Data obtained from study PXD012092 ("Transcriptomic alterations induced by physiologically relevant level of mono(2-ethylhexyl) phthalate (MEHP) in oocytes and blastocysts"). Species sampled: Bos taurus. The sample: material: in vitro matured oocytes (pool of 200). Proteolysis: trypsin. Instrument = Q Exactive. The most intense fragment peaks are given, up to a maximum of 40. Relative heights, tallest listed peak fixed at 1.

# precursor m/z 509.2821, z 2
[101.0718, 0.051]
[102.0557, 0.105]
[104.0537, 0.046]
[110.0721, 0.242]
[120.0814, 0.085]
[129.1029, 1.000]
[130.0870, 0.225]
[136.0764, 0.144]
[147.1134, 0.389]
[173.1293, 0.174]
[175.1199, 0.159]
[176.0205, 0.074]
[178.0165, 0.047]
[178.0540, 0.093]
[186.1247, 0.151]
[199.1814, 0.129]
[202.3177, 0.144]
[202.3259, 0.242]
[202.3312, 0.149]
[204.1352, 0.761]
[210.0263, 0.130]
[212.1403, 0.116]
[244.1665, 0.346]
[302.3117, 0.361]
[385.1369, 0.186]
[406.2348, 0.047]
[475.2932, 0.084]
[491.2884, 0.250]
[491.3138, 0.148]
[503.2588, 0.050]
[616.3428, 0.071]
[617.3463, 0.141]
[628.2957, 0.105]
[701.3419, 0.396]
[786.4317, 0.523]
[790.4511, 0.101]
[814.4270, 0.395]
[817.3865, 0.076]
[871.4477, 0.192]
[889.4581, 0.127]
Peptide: GRELMGGIGK (90%)
Molecular formula: C42H76N14O13S
Calculated monoisotopic mass: 1016.5437 Da
Error: +5.8 ppm
Intensity explained: 51%
Bond coverage: 3 of 9
Protein: Reactive oxygen species modulator 1 (ROMO1, Q3SZV8)
Species: Bos taurus
Measured neutral mass: 1016.550 Da
Marked peaks: {"immonium E": 102.0557, "immonium M": 104.0537, "y1-H2O": 129.1029, "y1-NH3": 130.0870, "y1": 147.1134, "y2-H2O": 186.1247, "y2": 204.1352, "b7": 701.3419, "a8": 786.4317, "b8": 814.4270, "b9": 871.4477}